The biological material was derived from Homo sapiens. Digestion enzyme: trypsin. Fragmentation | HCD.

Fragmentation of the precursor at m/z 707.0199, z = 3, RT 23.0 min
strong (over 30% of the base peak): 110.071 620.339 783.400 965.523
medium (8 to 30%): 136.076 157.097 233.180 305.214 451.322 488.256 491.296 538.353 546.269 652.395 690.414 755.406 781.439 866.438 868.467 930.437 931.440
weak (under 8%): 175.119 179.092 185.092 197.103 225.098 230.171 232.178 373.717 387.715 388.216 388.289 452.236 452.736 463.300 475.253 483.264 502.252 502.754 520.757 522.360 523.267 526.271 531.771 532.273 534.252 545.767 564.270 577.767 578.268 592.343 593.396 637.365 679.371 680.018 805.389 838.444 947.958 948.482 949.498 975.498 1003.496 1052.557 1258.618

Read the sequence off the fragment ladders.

The neutral mass is 2118.038 Da for the 3+ precursor at m/z 707.0199.

Reading the y ions from the C-terminus, with water plus a proton (19.018) as the start:
y1 451.322: +432.304 = K(+304.21)
y2 538.353: +87.031 = S
y3 652.395: +114.042 = N
y4 781.439: +129.044 = E
y5 868.467: +87.028 = S
y6 965.523: +97.056 = P
y7 1052.557: +87.034 = S
Subtracting the last y ion from MH+: 1066.49 = a stretch that the mass alone does not identify

b ladder, read from the N-terminal end, beginning with a proton (1.007):
b1 491.296: +490.289 = W with the terminal +304.21
b2 620.339: +129.043 = E
b3 783.400: +163.061 = Y
b4 930.437: +147.037 = M(+15.99)

Between the cleavages of b 930.437 and y 1052.557, by the precursor mass: 137.06 = H

The matching peptide is (tmtpro)-WEYM(ox)HSPSENSK(tmtpro); 2118.034 Da is its calculated mass.

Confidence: 0.99
Marked peaks: imm(H) at 110.071, imm(Y) at 136.076, internal SP-CO at 157.097, internal SP at 185.092, internal HS-CO at 197.103, internal HS at 225.098, tag ion at 305.214, y1 at 451.322, a1 at 463.300, y6++ at 483.264, b1 at 491.296, b5++ at 534.252, y2 at 538.353, b6++ at 577.767, a2 at 592.343, b2 at 620.339, y3 at 652.395, a3 at 755.406, y4 at 781.439, b3 at 783.400, b4-CH4SO at 866.438, y5 at 868.467, b4 at 930.437, b4 isotope at 931.440, y6 at 965.523, b5-CH4SO at 1003.496, y7 at 1052.557